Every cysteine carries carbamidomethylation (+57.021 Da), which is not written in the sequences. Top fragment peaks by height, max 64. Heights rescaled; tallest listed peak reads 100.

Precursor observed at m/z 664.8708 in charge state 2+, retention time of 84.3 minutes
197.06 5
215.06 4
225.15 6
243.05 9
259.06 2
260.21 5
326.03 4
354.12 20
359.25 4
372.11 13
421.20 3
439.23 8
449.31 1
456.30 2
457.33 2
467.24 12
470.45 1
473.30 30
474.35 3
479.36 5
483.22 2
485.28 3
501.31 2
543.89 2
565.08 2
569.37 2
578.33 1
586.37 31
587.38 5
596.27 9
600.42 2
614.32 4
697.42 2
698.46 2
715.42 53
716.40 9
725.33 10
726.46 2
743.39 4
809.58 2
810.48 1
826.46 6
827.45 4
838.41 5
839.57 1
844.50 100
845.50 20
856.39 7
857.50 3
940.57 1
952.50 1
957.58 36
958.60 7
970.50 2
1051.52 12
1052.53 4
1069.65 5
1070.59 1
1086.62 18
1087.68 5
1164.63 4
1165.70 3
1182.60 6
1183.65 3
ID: ELEIEELNVIK
Probability correct: 99%
Elemental formula: C59H101N13O21
Theoretical neutral mass: 1327.7235 Da
Share of listed intensity explained: 87%
Cleavages seen: 8 of 10
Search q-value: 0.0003
Source protein: ATP synthase gamma chain (mhp480, Q600H5)
Protein positions: 271-281
Order taken from the database: E1-L2, I10-K11
Peaks accounted for: {"215.06": "a2", "225.15": "b2-H2O", "243.05": "b2", "260.21": "y2", "354.12": "b3-H2O", "359.25": "y3", "372.11": "b3", "456.30": "y4-NH3", "467.24": "b4-H2O", "473.30": "y4", "474.35": "y4 isotope", "479.36": "y8++", "485.28": "b4", "569.37": "y5-NH3", "586.37": "y5", "587.38": "y5 isotope", "596.27": "b5-H2O", "614.32": "b5", "697.42": "y6-H2O", "698.46": "y6-NH3", "715.42": "y6", "716.40": "y6 isotope", "725.33": "b6-H2O", "726.46": "b6-H2O isotope", "743.39": "b6", "826.46": "y7-H2O", "838.41": "b7-H2O", "839.57": "b7-H2O isotope", "844.50": "y7", "845.50": "y7 isotope", "856.39": "b7", "857.50": "b7 isotope", "957.58": "y8", "958.60": "y8 isotope", "970.50": "b8", "1051.52": "b9-H2O", "1086.62": "y9", "1087.68": "y9 isotope", "1164.63": "b10-H2O"}

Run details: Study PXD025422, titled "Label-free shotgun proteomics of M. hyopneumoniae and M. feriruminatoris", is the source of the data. The study covers Mesomycoplasma hyopneumoniae 232 and Mycoplasma feriruminatoris. For digestion, trypsin was used. How were the spectra acquired? On LTQ Orbitrap Velos, using CID. Fragment m/z values are accurate only to about 0.5.